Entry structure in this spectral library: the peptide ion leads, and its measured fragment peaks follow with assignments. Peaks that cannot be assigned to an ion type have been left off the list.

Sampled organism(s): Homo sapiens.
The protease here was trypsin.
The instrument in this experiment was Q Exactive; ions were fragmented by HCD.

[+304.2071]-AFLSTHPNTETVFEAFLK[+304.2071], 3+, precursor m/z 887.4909
110.07,100 Imm-H;
120.08,27 Imm-F;
212.10,33 int PN;
216.10,7 int NT;
295.14,12 int PNT-H2O;
305.21,24 whole tag;
313.15,19 int PNT;
348.16,9 int FEA;
348.26,6 a1;
376.25,32 b1;
442.19,17 int PNTE;
451.32,92 y1;
472.27,7 b6-H2O++;
481.27,12 b6++;
523.32,40 b2;
543.24,9 int PNTET;
564.40,39 y2;
586.82,14 b8++;
608.41,7 a3;
628.34,12 b9-H2O++;
636.40,37 b3;
637.35,8 b9++;
692.86,9 b10-H2O++;
701.87,18 b10++;
705.43,13 b4-H2O;
711.47,35 y3;
723.44,35 b4;
743.39,35 b11-H2O++;
752.39,13 b11++;
782.51,29 y4;
792.92,10 b12-H2O++;
796.49,10 a5;
801.93,7 b12++;
806.48,44 b5-H2O;
824.48,52 b5;
911.55,18 y5;
933.55,25 a6;
939.98,7 b14++;
943.53,11 b6-H2O;
961.54,40 b6;
1058.62,27 y6
Conf.: almost certain

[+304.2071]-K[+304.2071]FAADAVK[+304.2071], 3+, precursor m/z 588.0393
305.21,57 whole tag;
369.26,22 b1++;
442.80,16 b2++;
451.32,100 y1;
478.31,20 b3++;
513.83,14 b4++;
550.39,31 y2;
571.35,71 b5++;
606.86,28 b6++;
621.43,67 y3;
656.40,13 b7++;
736.45,23 y4;
737.51,14 b1;
807.49,24 y5;
878.53,16 y6;
1025.59,24 y7;
1141.68,18 b5;
1212.73,10 b6
Conf.: almost certain

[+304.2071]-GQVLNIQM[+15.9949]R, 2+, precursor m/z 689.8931
101.07,7 Imm-Q;
112.09,9 Imm-R-NH3;
158.09,11 y1-NH3;
175.12,42 y1;
258.16,7 y2-CH4SO;
305.21,13 whole tag;
362.24,10 b1;
386.21,5 y3-CH4SO;
462.30,6 a2;
490.29,29 b2;
499.30,6 y4-CH4SO;
561.37,10 a3;
589.36,34 b3;
613.34,7 y5-CH4SO;
657.89,100 precursor-CH4SO++;
702.45,21 b4;
726.43,11 y6-CH4SO;
816.49,38 b5;
825.49,8 y7-CH4SO;
901.58,7 a6;
929.57,16 b6;
953.56,5 y8-CH4SO;
1057.64,5 b7
Conf.: almost certain

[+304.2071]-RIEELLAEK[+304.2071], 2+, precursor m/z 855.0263
102.06,16 Imm-E;
112.09,16 Imm-R-NH3;
305.21,71 whole tag;
451.32,100 y1;
461.32,37 b1;
580.36,18 y2;
651.40,14 y3;
675.45,17 a3;
686.42,12 b3-NH3;
703.44,43 b3;
764.48,12 y4;
804.49,21 a4;
815.46,31 b4-NH3;
832.48,46 b4;
846.51,32 precursor-NH3++;
928.54,36 b5-NH3;
945.57,11 b5;
1030.66,16 a6;
1041.63,34 b6-NH3;
1058.65,20 b6;
1101.70,14 a7;
1112.67,11 b7-NH3;
1129.69,11 b7;
1230.74,28 y8-H2O;
1258.73,54 b8
Conf.: almost certain

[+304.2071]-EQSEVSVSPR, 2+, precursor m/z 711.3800
101.07,12 Imm-Q;
102.06,12 Imm-E;
112.09,27 Imm-R-NH3;
158.09,19 y1-NH3;
175.12,63 y1;
255.15,100 y2-NH3;
272.17,65 y2;
305.21,36 whole tag;
327.13,10 int QSE-H2O;
342.18,40 y3-NH3;
345.14,12 int QSE;
359.20,34 y3;
406.26,28 a1;
434.26,54 b1;
458.27,19 y4;
545.30,24 y5;
562.31,29 b2;
621.36,10 a3;
644.37,84 y6;
649.35,21 b3;
702.38,16 precursor-H2O++;
773.42,15 y7;
778.39,79 b4;
860.45,27 y8;
877.46,38 b5;
946.48,29 b6-H2O;
964.49,35 b6;
970.50,14 y9-H2O;
988.51,63 y9;
1150.60,11 b8
Conf.: almost certain

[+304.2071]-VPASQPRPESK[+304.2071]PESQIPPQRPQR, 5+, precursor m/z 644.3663
101.07,21 Imm-Q;
112.09,15 Imm-R-NH3;
169.10,11 int PA;
175.12,49 y1;
216.10,12 int SQ;
227.10,12 int PE;
305.21,32 whole tag;
376.29,24 a1;
382.71,11 y6-NH3++;
400.23,27 y3;
404.28,95 b1;
431.24,29 y7-NH3++;
439.75,56 y7++;
479.28,18 int QPRP;
572.37,18 b3;
596.02,35 b11+++;
603.84,35 y10++;
659.41,10 b4;
671.38,17 b13+++;
700.39,14 b14+++;
704.39,30 int PPQRPQ;
716.89,19 y12++;
726.74,18 y16+++;
743.08,28 b15+++;
764.42,30 y6-NH3;
781.44,14 y6;
787.46,10 b5;
861.47,76 y7-NH3;
878.50,49 y7;
938.85,100 y22+++
Conf.: almost certain